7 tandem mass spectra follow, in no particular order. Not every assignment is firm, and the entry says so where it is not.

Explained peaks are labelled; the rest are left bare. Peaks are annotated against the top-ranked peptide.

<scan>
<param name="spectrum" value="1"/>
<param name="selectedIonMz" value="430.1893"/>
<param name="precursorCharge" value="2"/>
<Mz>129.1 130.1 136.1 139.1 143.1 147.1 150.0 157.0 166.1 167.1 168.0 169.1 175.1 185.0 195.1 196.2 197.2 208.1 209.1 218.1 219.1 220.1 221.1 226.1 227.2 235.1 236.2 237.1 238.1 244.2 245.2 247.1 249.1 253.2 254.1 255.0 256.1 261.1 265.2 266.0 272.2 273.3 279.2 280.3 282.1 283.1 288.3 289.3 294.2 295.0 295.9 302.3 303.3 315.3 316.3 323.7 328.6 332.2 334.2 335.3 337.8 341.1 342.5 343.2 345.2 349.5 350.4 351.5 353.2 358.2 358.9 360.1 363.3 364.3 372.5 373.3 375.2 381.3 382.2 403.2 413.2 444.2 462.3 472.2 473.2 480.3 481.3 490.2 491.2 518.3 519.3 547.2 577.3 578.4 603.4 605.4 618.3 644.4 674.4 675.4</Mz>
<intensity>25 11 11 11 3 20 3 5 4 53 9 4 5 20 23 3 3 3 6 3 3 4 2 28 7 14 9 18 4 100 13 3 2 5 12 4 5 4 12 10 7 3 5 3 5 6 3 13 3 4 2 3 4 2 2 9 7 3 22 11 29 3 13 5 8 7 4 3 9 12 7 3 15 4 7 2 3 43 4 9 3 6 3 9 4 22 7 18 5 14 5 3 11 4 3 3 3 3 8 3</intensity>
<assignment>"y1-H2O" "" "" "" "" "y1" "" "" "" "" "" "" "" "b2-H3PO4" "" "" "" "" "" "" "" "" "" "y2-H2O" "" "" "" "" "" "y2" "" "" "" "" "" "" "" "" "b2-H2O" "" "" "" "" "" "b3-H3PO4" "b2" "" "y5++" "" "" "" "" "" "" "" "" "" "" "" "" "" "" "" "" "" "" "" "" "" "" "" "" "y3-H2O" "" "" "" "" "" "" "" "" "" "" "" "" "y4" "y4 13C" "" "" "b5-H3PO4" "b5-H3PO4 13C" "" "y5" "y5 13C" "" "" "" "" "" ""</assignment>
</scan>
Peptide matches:
#1 DS[+79.9663]PVHPK [0.99]
Matched intensity: 33%
Organism: Mus musculus
Residues whose order the peaks leave open: D1-S2, V4-H5

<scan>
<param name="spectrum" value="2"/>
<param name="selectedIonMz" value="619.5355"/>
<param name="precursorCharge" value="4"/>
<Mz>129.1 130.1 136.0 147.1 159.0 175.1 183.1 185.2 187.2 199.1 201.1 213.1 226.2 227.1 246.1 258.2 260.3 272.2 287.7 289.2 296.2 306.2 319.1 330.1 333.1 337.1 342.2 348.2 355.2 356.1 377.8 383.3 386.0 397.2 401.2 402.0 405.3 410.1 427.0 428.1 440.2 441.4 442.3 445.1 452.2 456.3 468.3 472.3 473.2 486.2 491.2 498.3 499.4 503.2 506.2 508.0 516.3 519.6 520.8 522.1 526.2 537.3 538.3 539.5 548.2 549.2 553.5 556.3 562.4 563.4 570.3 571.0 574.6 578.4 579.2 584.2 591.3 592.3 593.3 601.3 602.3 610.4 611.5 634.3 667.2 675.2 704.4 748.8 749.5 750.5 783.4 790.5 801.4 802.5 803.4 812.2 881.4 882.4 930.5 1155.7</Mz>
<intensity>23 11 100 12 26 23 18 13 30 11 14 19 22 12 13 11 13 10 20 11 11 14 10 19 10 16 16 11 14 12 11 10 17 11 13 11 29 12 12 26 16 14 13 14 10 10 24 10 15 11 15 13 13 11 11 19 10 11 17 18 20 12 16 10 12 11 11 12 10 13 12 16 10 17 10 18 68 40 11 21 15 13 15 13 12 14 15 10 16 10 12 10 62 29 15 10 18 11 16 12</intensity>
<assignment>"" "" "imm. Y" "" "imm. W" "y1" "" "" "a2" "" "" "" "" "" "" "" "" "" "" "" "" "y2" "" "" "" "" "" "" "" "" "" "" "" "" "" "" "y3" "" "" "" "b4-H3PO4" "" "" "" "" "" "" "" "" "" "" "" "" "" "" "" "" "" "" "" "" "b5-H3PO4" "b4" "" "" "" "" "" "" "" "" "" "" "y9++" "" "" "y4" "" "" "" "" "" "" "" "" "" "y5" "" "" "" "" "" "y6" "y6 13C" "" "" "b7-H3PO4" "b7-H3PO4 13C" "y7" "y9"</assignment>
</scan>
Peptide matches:
#1 TIRS[+79.9663]PYT[+79.9663]PDEPKEPIWVMR [0.85]
#2 T[+79.9663]IRSPYT[+79.9663]PDEPKEPIWVMR [0.10]
The fragments leave the site open.
Matched intensity: 31%
Organism: Mus musculus
Residues whose order the peaks leave open: T1-S4, P5-E10, P11-K12

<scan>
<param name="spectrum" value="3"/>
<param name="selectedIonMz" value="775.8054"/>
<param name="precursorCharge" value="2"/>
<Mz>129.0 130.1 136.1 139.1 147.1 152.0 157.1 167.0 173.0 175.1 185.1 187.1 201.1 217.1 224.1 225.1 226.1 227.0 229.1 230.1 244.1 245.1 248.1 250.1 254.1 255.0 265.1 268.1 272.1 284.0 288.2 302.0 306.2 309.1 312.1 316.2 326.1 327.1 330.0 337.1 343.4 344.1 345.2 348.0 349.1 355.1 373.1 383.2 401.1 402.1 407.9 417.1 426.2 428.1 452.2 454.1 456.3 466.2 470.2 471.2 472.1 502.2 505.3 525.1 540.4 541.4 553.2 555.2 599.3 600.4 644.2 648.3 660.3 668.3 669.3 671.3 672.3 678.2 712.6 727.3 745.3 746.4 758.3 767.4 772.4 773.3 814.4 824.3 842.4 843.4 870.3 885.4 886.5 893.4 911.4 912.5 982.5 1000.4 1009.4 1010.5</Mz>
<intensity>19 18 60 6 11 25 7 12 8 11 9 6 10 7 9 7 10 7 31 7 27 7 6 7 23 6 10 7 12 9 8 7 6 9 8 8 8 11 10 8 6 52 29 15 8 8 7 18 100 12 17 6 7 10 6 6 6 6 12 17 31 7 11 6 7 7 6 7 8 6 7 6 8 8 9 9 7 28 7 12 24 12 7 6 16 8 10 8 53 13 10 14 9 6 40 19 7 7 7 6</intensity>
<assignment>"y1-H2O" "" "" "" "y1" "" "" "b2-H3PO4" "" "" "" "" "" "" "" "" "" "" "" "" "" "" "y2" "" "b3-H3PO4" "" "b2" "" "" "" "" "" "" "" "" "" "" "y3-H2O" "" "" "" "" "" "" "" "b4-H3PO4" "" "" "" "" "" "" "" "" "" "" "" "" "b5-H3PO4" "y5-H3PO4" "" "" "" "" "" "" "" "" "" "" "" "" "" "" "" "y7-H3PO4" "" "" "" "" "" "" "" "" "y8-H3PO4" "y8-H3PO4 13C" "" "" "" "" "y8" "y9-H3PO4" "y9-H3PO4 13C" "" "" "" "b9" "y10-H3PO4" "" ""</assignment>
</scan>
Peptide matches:
#1 S[+79.9663]PSTDITAEGS[+79.9663]PTK [0.55]
#2 SPST[+79.9663]DITAEGS[+79.9663]PTK [0.35]
#3 SPS[+79.9663]TDITAEGS[+79.9663]PTK [0.05]
The fragments leave the site open.
Organism: Mus musculus

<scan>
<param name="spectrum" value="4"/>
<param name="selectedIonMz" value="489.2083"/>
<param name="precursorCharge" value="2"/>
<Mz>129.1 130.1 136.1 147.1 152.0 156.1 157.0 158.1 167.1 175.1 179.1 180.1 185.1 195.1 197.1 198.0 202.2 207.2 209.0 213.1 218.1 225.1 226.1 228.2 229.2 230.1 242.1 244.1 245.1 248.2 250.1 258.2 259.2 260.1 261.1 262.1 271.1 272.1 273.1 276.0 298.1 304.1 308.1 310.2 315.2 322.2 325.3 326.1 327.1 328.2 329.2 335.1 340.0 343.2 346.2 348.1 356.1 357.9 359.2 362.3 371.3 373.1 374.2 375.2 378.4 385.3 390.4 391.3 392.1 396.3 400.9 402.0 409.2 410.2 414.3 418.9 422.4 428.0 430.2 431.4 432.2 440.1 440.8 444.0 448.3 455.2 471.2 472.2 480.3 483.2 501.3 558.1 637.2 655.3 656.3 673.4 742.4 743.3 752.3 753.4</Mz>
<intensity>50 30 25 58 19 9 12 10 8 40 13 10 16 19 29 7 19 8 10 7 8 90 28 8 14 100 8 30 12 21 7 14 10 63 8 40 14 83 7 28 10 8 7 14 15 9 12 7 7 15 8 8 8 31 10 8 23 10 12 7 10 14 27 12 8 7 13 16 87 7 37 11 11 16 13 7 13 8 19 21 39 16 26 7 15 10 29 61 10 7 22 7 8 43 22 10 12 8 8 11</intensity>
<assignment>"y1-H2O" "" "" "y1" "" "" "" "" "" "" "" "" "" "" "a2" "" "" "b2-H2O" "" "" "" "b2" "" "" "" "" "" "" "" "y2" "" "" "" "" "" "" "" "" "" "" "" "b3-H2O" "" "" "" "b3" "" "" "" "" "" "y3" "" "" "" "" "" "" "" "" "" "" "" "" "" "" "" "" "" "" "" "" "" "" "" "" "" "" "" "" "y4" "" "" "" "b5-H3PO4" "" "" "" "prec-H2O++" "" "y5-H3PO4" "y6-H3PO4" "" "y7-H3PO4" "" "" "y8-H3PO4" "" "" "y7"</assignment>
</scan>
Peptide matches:
#1 HSPGS[+79.9663]PSTK [0.98]
Matched intensity: 23%
Organism: Mus musculus
Residues whose order the peaks leave open: H1-S2, G4-S5

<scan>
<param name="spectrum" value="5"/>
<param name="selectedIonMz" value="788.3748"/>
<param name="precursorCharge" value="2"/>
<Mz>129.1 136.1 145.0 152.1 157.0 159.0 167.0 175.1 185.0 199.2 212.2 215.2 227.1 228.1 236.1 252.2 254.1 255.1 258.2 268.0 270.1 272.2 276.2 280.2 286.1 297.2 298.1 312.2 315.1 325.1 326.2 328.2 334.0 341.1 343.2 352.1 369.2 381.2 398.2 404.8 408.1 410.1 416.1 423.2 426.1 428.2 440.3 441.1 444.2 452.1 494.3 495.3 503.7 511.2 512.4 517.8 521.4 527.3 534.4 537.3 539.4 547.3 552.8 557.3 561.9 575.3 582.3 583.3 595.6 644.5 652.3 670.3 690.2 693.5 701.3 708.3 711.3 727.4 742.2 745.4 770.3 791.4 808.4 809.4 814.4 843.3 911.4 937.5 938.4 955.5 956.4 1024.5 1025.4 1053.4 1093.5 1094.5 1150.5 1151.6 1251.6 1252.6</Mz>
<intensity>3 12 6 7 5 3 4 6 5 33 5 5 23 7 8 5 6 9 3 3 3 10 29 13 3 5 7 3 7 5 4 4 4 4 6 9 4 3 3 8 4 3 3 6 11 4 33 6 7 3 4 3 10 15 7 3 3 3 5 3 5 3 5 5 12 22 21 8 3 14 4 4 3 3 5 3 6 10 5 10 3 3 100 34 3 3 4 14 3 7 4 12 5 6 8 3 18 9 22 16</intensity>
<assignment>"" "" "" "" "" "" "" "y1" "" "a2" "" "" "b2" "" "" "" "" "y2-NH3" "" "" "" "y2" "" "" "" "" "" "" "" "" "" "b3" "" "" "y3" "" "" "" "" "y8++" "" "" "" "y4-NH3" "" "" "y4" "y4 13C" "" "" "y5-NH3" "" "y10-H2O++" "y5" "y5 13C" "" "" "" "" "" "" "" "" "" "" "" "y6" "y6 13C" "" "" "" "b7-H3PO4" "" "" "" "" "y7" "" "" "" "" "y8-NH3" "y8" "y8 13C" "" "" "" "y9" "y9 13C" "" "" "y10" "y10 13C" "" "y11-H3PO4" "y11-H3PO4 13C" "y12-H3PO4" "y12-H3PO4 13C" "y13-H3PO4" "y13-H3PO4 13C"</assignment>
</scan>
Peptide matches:
#1 ILTGS[+79.9663]SEPEAAPAPR [0.80]
#2 ILTGSS[+79.9663]EPEAAPAPR [0.15]
The fragments leave the site open.
Organism: Mus musculus

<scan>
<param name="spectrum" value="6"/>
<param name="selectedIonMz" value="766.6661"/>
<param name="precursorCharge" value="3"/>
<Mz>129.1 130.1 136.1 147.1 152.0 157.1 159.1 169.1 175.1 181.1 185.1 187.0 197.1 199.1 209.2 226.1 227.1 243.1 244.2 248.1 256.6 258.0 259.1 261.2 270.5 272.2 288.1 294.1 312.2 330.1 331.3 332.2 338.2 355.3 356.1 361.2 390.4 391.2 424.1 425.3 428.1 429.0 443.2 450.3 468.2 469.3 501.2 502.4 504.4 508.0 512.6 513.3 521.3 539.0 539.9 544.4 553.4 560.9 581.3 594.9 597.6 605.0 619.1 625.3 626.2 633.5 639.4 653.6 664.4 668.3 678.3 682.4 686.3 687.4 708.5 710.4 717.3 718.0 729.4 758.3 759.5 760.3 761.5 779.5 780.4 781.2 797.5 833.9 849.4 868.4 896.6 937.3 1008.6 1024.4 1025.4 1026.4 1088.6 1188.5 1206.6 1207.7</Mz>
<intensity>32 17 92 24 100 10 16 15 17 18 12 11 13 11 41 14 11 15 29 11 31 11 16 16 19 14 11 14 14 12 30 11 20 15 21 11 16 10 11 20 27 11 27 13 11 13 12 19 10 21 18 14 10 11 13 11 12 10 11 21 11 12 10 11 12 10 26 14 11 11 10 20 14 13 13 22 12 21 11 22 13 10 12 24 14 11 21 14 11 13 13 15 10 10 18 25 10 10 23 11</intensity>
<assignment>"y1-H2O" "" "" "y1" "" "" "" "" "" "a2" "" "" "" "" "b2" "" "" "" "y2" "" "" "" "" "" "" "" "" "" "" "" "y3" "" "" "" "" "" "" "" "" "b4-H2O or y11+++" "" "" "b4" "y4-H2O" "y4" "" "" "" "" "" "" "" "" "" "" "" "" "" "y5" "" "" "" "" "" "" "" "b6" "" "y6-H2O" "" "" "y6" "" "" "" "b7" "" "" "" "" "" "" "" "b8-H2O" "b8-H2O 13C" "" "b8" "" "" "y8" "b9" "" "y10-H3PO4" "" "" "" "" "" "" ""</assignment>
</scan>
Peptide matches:
#1 HAFSPVASVES[+79.9663]AS[+79.9663]GETLHSPK [0.98]
Matched intensity: 25%
Organism: Mus musculus
Residues whose order the peaks leave open: H1-A2, F3-S4, P5-V6, E10-S13, G14-E15

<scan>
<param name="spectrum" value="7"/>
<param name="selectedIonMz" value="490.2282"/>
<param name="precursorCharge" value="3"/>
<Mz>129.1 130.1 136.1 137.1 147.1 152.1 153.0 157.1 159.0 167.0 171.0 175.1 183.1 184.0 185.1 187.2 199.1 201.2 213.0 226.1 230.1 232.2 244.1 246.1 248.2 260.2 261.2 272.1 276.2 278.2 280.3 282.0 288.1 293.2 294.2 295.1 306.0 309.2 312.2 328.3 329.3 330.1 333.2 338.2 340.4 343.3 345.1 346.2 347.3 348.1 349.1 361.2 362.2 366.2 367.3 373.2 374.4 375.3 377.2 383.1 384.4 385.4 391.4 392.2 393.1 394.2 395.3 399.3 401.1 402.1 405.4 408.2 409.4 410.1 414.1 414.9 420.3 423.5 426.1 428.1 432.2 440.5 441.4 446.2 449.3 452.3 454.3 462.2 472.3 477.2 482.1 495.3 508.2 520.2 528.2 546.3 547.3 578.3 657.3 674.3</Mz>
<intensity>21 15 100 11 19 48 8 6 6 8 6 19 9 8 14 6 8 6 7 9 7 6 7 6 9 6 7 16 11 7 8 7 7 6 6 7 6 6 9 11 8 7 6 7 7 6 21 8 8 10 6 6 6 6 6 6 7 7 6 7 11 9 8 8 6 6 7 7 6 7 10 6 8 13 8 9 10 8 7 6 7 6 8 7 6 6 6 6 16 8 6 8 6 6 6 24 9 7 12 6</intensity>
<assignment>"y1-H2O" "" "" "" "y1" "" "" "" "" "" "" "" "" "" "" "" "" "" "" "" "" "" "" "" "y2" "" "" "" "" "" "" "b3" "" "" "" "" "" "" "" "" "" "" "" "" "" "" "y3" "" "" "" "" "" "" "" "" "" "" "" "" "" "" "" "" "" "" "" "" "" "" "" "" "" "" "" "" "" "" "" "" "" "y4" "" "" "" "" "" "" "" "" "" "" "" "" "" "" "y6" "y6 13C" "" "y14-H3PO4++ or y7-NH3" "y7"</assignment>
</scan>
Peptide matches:
#1 GGS[+79.9663]PLTTTQGGSPTK [0.50]
#2 GGSPLTTT[+79.9663]QGGSPTK [0.20]
#3 GGSPLTT[+79.9663]TQGGSPTK [0.15]
#4 GGSPLT[+79.9663]TTQGGSPTK [0.15]
The fragments leave the site open.
Organism: Mus musculus

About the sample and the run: Sample species: Mus musculus. Instrument for these spectra: Orbitrap Fusion Lumos. Low-resolution MS/MS; allow 0.5 m/z on fragment masses.